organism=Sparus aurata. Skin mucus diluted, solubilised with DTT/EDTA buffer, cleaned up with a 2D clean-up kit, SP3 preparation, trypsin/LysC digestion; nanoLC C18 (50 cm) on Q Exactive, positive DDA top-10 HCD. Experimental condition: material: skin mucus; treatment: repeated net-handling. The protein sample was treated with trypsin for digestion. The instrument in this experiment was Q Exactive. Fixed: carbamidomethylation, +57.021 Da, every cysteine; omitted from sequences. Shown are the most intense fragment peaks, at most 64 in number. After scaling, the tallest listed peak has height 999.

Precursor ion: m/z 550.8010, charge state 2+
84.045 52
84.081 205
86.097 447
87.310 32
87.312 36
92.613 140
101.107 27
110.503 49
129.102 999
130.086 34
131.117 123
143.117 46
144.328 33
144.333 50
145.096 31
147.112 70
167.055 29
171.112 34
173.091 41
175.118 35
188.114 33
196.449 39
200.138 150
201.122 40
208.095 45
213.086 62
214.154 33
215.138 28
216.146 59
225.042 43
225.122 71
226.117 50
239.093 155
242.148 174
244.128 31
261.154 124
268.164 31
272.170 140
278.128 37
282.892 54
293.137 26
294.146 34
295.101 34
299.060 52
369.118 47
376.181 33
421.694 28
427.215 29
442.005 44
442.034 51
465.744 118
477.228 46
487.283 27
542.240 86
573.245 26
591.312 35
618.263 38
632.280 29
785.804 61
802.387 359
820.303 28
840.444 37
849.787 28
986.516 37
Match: VAKPDITDNK (confidence 99%)
Error: +0.1 ppm
Cleavages seen: 6 of 9
Order not shown by the fragments: V1-A2, P4-I6
Marked peaks:
ion	m/z
imm(K-NH3)	84.081
imm(L/I)	86.097
imm(K)	101.107
y1-H2O	129.102
y1-NH3	130.086
a2	143.117
y1	147.112
b2	171.112
y2-NH3	244.128
y2	261.154
y3	376.181
int. PDIT	427.215
y8 2+	465.744
y4	477.228
int. PDITD	542.240
y7	802.387
b8	840.444